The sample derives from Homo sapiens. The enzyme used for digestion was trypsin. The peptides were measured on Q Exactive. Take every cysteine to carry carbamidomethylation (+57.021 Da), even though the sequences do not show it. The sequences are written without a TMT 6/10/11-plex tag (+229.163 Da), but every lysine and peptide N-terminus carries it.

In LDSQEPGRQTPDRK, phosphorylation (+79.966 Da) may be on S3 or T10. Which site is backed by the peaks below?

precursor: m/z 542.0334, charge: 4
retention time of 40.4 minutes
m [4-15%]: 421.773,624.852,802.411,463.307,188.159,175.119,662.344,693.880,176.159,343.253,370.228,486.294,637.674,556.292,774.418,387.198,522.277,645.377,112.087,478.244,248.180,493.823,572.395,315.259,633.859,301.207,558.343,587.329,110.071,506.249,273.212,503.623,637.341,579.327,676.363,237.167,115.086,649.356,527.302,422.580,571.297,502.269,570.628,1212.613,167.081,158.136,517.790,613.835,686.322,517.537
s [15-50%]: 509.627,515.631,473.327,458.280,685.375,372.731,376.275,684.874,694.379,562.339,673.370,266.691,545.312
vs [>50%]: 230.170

Modification at T10 explains b3 at 545.312, b4 at 673.370 and b5 at 802.411; modification at S3 does not. The peptide is LDSQEPGRQT(+79.97)PDRK; the site is T10.

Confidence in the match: 0.99
Fragment ions:
* 112.087 = imm(R-NH3)
* 230.170 = tag ion
* 266.691 = y2^2
* 315.259 = a1
* 343.253 = b1
* 372.731 = y4^2
* 376.275 = y1
* 458.280 = b2
* 517.537 = precursor-H3PO4^4
* 517.790 = precursor-H3PO4^4 iso1
* 527.302 = b3-H2O
* 545.312 = b3
* 645.377 = a4
* 662.344 = b10-H3PO4^2
* 673.370 = b4
* 774.418 = a5
* 802.411 = b5